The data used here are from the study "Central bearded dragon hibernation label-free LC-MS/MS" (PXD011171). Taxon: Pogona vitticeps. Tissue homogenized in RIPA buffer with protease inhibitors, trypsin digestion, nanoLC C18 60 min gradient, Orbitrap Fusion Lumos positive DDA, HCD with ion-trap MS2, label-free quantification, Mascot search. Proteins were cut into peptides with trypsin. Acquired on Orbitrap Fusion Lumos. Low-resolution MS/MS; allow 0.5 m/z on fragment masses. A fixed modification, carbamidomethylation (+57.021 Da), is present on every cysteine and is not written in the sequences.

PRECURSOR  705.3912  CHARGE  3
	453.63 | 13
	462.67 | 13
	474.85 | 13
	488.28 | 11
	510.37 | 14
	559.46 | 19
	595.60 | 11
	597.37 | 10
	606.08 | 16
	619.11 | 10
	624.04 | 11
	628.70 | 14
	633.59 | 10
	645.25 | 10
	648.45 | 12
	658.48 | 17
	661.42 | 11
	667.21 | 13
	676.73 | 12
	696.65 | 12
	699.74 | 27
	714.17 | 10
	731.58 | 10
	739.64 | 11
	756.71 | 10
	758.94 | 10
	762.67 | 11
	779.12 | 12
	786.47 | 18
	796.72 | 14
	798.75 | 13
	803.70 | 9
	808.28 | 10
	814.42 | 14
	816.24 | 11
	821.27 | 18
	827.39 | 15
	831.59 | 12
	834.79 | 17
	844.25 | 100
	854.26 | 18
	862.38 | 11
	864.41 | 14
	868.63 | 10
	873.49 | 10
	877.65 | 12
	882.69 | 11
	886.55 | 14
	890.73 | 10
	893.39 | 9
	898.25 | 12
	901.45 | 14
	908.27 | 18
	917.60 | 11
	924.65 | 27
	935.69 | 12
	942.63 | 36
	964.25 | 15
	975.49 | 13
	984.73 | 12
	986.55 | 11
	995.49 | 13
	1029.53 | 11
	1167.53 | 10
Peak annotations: 488.28 y5; 559.46 y6 +A; 658.48 y7 +V; 786.47 y8 +K; 986.55 y10 +AE; 731.58 y14(2+); 844.25 y16(2+) +PQ; 908.27 y17(2+) +K; 984.73 b19(2+); 699.74 p-H2O(3+)
Leading candidate: DALKPQFKAEAEKVAGANVK, 99%
Elemental formula: C94H156N26O29; Theoretical neutral mass: 2113.1532 Da; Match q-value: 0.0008; From protein: ATP synthase subunit epsilon, mitochondrial (ATP5F1E, A0A6J0UIW2); Location: 25-44